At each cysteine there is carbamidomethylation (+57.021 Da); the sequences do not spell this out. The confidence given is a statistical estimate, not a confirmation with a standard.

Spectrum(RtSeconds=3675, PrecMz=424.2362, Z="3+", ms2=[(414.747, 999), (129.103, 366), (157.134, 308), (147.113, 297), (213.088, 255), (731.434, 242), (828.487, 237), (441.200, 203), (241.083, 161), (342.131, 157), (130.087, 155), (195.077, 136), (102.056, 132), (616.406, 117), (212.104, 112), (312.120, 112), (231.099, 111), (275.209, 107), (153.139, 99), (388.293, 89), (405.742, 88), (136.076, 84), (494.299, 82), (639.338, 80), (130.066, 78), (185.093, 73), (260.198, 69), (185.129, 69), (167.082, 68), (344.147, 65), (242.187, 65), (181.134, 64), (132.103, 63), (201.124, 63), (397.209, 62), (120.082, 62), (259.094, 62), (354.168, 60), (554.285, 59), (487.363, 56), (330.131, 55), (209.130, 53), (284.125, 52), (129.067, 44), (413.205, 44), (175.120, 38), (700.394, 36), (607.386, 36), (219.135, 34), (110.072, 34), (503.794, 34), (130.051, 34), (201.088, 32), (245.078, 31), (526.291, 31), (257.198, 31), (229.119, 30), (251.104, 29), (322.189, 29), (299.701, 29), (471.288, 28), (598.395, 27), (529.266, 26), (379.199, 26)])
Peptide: Q[+0.9840]EAIPDEVIKK - confident, 99%
Formula: C56H95N13O20; Calculated mass: 1269.6816 Da; Neutral mass: 1269.687 Da
Fragment annotation:
* 147.113 = y1
* 275.209 = y2
* 388.293 = y3
* 487.363 = y4
* 616.406 = y5
* 731.434 = y6
* 828.487 = y7
* 414.747 = y7^2+
* 471.288 = y8^2+
* 259.094 = b2
* 330.131 = b3
* 129.103 = y1-18
* 130.087 = y1-17
* 257.198 = y2-18
* 598.395 = y5-18
* 299.701 = y5-18^2+
* 405.742 = y7-18^2+
* 241.083 = b2-18
* 312.120 = b3-18
* 554.285 = b10-17^2+
* 102.056 = a1
* 231.099 = a2
* 157.134 = internal AI-28
* 185.093 = internal PD-28
* 185.129 = internal AI
* 201.088 = internal EA
* 201.124 = internal EV-28
* 213.088 = internal PD
* 229.119 = internal EV
* 242.187 = internal IK
* 245.078 = internal DE
* 342.131 = internal PDE
* 344.147 = internal DEV
* 397.209 = internal AIPD
* 441.200 = internal PDEV

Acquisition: Biological source: Homo sapiens. Recorded for this sample: material: saliva; clinical group: healthy; fraction: 8. enzyme=trypsin. The peptide ions were fragmented by HCD.